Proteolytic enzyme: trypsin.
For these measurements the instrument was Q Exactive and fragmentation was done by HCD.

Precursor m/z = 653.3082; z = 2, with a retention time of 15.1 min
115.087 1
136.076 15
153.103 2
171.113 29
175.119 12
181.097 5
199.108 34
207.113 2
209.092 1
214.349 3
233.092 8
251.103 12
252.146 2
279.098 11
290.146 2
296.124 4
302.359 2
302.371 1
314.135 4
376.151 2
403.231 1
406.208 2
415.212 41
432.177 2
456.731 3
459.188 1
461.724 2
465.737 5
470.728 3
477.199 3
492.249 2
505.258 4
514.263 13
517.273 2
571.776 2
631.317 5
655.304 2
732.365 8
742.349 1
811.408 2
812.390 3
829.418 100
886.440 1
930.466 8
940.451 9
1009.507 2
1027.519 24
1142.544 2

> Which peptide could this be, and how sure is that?
YDPTPTNNIDR
Match confidence: 99%

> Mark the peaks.
175.119,y1+
290.146,y2+
403.231,y3+
517.273,y4+
631.317,y5+
732.365,y6+
829.418,y7+
415.212,y7++
930.466,y8+
465.737,y8++
1027.519,y9+
514.263,y9++
1142.544,y10+
571.776,y10++
279.098,b2+
376.151,b3+
477.199,b4+
811.408,y7-H2O+
812.390,y7-NH3+
406.208,y7-H2O++
456.731,y8-H2O++
1009.507,y9-H2O+
505.258,y9-H2O++
459.188,b4-H2O+
251.103,a2+
171.113,int(PT-CO)
181.097,int(PT-H2O)
199.108,int(PT)
296.124,int(DPT-H2O)
314.135,int(DPT)
655.304,int(PTNNID)
136.076,Imm-Y

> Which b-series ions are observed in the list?
b2, b3 and b4.

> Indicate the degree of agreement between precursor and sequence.
The mass error is +1.6 ppm, as the calculated m/z is 653.3071.